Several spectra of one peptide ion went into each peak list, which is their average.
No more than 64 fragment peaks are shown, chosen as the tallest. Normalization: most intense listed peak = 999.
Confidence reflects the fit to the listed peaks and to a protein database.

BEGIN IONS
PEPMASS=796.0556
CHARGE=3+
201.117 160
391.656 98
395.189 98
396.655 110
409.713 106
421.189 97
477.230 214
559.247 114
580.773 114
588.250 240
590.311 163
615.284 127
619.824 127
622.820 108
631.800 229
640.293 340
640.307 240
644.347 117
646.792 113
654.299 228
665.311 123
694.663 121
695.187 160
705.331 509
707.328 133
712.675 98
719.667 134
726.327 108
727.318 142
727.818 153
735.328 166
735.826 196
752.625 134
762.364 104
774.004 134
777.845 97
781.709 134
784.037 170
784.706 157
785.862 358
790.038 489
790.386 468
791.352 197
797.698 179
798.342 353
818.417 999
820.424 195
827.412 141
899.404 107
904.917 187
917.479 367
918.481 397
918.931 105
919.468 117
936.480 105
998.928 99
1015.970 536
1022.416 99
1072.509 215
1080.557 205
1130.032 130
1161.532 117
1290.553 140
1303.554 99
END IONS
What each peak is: y4+ (477.230); y5+ (590.311); y6+ (705.331); y7+ (818.417); y7++ (409.713); y8+ (917.479); y9+ (1080.557); y19++ (1015.970); y20++ (1072.509); b15++ (735.328); b5-H2O+ (395.189); b13-H2O++ (588.250); b15-H2O++ (726.327); prec-H2O+++ (790.038); prec-NH3+++ (790.386); b15++ iso1 (735.826); y8+ iso1 (918.481); y8+ iso2 (919.468)
Rank 1: QGGIGPAGHSTDDLYVLDLTNDK
Confidence in the match: probable
Modifications: none | Chemical formula: C102H160N28O38 | Calculated monoisotopic mass: 2385.1448 Da | Order not shown by the fragments: Q1-G3, G5-L14, T20-K23

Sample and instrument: This sample is of Zea mays origin. Fragmentation method: CID.